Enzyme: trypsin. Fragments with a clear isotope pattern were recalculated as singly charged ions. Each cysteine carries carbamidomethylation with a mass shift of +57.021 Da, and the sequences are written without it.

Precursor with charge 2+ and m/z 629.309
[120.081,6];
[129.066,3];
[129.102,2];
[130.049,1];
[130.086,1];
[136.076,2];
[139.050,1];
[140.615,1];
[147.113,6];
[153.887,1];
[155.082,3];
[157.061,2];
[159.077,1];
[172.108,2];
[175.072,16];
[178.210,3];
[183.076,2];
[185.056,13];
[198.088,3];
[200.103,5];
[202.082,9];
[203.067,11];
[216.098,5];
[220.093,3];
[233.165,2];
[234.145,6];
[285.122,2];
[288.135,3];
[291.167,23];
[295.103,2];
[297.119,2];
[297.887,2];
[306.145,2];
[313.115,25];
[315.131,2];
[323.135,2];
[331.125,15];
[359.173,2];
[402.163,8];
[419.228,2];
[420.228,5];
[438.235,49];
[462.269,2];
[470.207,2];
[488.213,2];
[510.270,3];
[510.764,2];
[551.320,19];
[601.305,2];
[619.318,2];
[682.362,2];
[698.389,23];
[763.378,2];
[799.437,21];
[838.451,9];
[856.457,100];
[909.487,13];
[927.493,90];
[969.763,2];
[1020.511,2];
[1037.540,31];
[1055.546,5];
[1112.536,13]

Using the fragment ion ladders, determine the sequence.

Neutral precursor mass: 1256.603 Da, from m/z 629.309 at charge 2+.

y ions read from the C-terminal end; the starting point is water plus a proton (19.018):
y1 147.113: +128.095 = K
y2 234.145: +87.032 = S
y3 291.167: +57.022 = G
y4 438.235: +147.068 = F
y5 551.320: +113.085 = L/I
y6 698.389: +147.069 = F
y7 799.437: +101.048 = T
y8 856.457: +57.020 = G
y9 927.493: +71.036 = A
y10 1055.546: +128.053 = Q
End of the y ladder to MH+: 202.06 = tentatively A + M, or D + S, order unknown

Reading from the N-terminal end, the b series starts at a proton (1.007):
b2 203.067: +202.060 = tentatively A + M, or D + S, order unknown
b3 331.125: +128.058 = Q
b4 402.163: +71.038 = A

Reading, N- to C-terminus: <gap 202.060>QAGTFLFGSK (unresolved stretches are given as masses). L stands for leucine or isoleucine, which have the same mass.

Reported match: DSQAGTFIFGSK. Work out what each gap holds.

DS weighs 202.059, for the gap of 202.060.
Its calculated mass is 1256.604 Da, and the precursor gives 1256.603.

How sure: 0.99
Fragment ions: 147.113 y1; 234.145 y2; 291.167 y3; 438.235 y4; 551.320 y5; 698.389 y6; 799.437 y7; 856.457 y8; 927.493 y9; 1055.546 y10; 203.067 b2; 331.125 b3; 402.163 b4; 129.102 y1-H2O; 130.086 y1-NH3; 420.228 y4-H2O; 838.451 y8-H2O; 909.487 y9-H2O; 1037.540 y10-H2O; 185.056 b2-H2O; 313.115 b3-H2O; 175.072 a2; 129.066 AG internal; 159.077 GT internal; 172.108 QA-CO internal; 198.088 SQ-H2O internal; 200.103 QA internal; 216.098 SQ internal; 288.135 GTF-H2O internal; 306.145 GTF internal; 419.228 GTFI internal; 120.081 imm. F